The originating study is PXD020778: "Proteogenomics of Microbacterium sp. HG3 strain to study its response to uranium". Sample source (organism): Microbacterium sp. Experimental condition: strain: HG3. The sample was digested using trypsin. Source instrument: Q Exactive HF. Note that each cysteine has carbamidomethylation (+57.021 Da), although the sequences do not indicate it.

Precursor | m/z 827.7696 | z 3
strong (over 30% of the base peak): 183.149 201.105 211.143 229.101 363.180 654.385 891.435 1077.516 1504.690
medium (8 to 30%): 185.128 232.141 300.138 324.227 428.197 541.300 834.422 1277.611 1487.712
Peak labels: y2 232.14, y3 363.18, y7 834.42, y8 891.44, y9 1077.52, y13 1504.69, b2 185.13, b6 541.30, b7 654.39, int IP-CO 183.15, int PM-CO 201.11, int IP 211.14, int PM 229.10, int PMA 300.14, int IPL 324.23, int PMAQ 428.20
Rank 1: LALADGIPLIPMAQWGTQEIMGR - 90%
Calculated mass: 2480.2920 Da; Mass error: -2.0 ppm; Cleavages seen: 9 of 22; Observed mass: 2480.287 Da; Order taken from the database: L1-A2, L3-G6, P8-I10, P11-Q14, T17-I20, G22-R23